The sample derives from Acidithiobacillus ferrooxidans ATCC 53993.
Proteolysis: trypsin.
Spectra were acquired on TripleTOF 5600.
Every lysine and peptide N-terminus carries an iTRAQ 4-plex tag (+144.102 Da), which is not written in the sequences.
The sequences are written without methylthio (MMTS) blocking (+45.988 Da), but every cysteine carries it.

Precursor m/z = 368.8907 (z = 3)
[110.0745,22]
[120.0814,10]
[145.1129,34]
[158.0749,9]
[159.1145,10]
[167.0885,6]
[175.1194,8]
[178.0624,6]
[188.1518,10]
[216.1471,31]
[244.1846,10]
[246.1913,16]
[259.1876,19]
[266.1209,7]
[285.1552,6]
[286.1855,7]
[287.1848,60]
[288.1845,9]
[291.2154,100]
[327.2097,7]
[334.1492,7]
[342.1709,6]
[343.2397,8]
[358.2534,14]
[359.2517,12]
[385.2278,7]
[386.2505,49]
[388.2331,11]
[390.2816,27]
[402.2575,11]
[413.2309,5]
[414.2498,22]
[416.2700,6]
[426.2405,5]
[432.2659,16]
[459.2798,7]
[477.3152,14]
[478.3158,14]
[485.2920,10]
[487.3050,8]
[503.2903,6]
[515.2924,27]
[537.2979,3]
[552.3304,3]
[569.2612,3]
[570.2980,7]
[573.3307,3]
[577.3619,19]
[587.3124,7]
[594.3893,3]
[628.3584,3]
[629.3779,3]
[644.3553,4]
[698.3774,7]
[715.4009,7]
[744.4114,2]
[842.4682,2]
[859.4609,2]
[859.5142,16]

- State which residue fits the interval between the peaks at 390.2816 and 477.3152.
  Taking the difference yields 87.0336, in agreement with serine (S), residue mass 87.0320.

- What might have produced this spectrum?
  1. AAVELSVK, probability 0.90

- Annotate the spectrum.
  188.1518 [a1]; 216.1471 [b1]; 259.1876 [a2]; 287.1848 [b2]; 291.2154 [y1]; 358.2534 [a3]; 386.2505 [b3]; 390.2816 [y2]; 477.3152 [y3]; 515.2924 [b4]; 715.4009 [b6]